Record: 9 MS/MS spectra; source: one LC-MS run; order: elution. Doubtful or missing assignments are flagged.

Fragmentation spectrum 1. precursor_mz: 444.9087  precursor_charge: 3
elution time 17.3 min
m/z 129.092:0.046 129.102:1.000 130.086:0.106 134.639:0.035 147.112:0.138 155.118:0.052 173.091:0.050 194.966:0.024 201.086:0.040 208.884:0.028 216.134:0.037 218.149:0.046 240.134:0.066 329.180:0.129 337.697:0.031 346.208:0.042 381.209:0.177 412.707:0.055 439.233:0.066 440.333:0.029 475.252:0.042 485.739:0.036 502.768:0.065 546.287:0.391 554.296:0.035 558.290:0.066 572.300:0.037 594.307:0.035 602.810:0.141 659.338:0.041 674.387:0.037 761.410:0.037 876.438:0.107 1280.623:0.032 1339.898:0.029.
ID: KPKSSENKESAK [90%]
Elemental formula: C55H97N17O21
Bonds covered: 4 of 11
Protein's organism: Homo sapiens
Residues whose order the peaks leave open: P2-E6, N7-S10
Matched peaks: y1-H2O = 129.102; y11²⁺ = 602.810; y1 = 147.112; b6²⁺ = 329.180; y1-NH3 = 130.086; b10²⁺ = 558.290; prec-NH3³⁺ = 439.233; y2 = 218.149; y6-NH3 = 659.338

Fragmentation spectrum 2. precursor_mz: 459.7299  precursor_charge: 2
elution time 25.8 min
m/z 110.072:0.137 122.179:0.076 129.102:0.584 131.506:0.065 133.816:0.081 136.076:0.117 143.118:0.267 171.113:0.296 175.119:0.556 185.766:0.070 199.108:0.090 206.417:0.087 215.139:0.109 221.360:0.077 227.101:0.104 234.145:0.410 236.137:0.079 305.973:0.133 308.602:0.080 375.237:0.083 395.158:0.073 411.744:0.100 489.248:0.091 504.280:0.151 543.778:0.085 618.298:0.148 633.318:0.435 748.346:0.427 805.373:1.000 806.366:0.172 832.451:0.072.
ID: LGLEDTDR [45%]; alternatively something unlisted [55%]
Matched peaks: y7 = 805.373; y1 = 175.119; y6 = 748.346; b2 = 171.113; a2 = 143.118

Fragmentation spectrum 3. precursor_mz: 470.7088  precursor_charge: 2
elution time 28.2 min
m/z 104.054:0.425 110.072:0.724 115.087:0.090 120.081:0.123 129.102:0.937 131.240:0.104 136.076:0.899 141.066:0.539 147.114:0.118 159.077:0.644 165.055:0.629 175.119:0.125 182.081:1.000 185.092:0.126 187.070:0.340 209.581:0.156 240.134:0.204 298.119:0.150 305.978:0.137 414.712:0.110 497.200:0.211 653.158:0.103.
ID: unassigned

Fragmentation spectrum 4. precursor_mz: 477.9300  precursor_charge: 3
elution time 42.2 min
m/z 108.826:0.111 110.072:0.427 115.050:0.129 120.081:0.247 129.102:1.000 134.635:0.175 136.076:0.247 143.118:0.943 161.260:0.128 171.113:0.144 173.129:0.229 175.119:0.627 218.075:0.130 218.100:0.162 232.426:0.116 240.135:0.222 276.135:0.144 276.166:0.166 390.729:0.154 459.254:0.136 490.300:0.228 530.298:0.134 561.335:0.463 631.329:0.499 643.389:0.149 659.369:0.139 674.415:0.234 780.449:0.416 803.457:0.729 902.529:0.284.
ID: GLAC[+57.0215]LHHLQNLR [85%]; alternatively something unlisted [15%]
Elemental formula: C61H102N22O16S
Bonds covered: 6 of 11
Protein's organism: Homo sapiens
Residues whose order the peaks leave open: G1-L2, A3-L5, Q9-L11
Matched peaks: a2 = 143.118; y1 = 175.119; y10²⁺ = 631.329; Imm-H = 110.072; y6 = 780.449; y6²⁺ = 390.729; y5 = 643.389; b2 = 171.113; y7²⁺ = 459.254; y4 = 530.298

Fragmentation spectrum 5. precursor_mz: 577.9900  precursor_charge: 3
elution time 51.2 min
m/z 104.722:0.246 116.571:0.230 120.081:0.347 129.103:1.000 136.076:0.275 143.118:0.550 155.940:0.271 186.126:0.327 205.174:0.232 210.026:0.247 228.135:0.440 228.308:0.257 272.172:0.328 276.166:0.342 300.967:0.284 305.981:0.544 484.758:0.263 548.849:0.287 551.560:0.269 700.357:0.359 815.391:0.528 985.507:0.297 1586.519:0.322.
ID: unassigned

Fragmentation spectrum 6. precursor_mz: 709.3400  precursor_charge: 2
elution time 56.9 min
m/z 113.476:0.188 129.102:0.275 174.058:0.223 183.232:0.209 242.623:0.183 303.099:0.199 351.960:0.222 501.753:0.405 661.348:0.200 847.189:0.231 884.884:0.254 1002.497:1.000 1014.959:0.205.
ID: [+42.0106]-MEIPPTNYPASR [45%]; alternatively something unlisted [55%]
Matched peaks: y9 = 1002.497; y9²⁺ = 501.753; b1 = 174.058; b2 = 303.099

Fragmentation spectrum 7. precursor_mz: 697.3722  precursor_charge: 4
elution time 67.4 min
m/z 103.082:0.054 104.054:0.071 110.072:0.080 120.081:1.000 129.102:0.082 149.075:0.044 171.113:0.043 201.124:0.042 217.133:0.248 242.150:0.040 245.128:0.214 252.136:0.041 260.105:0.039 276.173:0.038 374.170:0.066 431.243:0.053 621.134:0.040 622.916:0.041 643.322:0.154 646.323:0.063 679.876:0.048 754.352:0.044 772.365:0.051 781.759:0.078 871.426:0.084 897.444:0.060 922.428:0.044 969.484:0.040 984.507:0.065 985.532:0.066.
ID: [-17.0265]-QSVFPFESGKPFKIQVLVEPDHFK [60%]; alternatively something unlisted [40%]
Matched peaks: Imm-F = 120.081; FP-CO internal = 217.133; FP internal = 245.128; y5 = 643.322; y7 = 871.426; y1-H2O = 129.102; Imm-H = 110.072; PFE internal = 374.170; y8 = 984.507; PFESGK internal = 646.323; y3 = 431.243; y6 = 772.365; y6-H2O = 754.352; IQ internal = 242.150; y2-H2O = 276.173

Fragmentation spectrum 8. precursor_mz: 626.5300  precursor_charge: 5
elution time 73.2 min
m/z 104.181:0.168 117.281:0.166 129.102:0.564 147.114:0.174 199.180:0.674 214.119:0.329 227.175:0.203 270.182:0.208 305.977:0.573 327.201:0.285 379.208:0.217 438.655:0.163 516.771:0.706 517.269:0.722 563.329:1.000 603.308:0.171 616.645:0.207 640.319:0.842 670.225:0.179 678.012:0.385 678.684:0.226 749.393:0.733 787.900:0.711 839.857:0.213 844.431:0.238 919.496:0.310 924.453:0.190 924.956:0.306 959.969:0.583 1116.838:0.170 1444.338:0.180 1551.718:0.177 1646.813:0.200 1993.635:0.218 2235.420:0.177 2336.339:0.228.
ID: none found

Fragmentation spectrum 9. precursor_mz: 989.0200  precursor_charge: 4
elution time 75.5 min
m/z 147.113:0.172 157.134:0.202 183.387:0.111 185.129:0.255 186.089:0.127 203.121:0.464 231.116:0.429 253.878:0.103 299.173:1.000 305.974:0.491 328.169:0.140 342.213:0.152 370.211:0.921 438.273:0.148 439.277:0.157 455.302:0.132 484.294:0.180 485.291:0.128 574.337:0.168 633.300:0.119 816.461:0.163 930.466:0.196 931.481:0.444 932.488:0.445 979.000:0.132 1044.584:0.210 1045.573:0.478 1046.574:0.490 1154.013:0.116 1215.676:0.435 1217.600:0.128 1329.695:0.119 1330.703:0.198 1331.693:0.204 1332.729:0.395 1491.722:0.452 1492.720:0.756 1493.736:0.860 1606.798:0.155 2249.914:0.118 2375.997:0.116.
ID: unassigned

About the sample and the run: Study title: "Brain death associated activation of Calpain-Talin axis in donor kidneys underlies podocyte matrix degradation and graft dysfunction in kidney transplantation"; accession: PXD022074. Sample species: Homo sapiens. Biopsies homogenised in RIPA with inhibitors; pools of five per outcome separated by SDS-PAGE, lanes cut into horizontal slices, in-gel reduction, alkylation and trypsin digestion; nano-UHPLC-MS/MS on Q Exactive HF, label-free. Recorded for this sample: run type: fraction series; material: kidney cortex biopsy, pooled; fraction: gel slice 18. enzyme=trypsin. MS used: Q Exactive HF.